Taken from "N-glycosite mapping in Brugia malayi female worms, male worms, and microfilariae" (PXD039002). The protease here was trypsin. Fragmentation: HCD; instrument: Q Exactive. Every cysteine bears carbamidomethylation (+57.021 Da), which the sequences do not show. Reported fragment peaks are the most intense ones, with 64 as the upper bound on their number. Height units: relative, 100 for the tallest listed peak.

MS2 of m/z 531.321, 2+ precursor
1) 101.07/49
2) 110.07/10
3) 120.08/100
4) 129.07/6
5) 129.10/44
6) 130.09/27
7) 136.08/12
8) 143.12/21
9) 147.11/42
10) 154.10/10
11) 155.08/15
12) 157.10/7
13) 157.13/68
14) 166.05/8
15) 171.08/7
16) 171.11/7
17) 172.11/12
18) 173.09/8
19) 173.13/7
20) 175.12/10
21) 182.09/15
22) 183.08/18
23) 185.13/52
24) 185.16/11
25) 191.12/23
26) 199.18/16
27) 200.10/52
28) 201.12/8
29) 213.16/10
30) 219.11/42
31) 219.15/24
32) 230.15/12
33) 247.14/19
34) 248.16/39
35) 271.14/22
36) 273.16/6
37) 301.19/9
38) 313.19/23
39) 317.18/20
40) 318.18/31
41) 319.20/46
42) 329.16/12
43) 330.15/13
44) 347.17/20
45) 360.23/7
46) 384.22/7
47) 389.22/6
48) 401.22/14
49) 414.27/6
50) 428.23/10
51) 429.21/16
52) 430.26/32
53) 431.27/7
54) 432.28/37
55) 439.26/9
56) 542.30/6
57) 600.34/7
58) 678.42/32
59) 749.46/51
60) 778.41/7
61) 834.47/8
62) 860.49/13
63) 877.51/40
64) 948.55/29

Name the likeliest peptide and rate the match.
IAQAFVIATK [confident, 99%]

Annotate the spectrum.
101.07 is Q immonium; 120.08 is F immonium; 129.10 is y1-H2O+; 130.09 is y1-NH3+; 147.11 is y1+; 155.08 is internal AT-H2O; 157.13 is a2+; 172.11 is internal AQ-CO; 173.09 is internal AT; 185.13 is b2+; 185.16 is internal VI-CO; 191.12 is internal AF-CO; 200.10 is internal AQ; 213.16 is internal VI; 219.11 is internal AF; 219.15 is internal FV-CO; 230.15 is y2-H2O+; 247.14 is internal FV; 248.16 is y2+; 271.14 is internal AQA; 301.19 is y3-H2O+; 313.19 is b3+; 318.18 is internal AFV; 319.20 is y3+; 347.17 is internal QAF; 360.23 is internal FVI; 384.22 is b4+; 414.27 is y4-H2O+; 430.26 is y8-H2O++; 431.27 is internal AFVI; 432.28 is y4+; 439.26 is y8++; 678.42 is y6+; 749.46 is y7+; 860.49 is y8-NH3+; 877.51 is y8+; 948.55 is y9+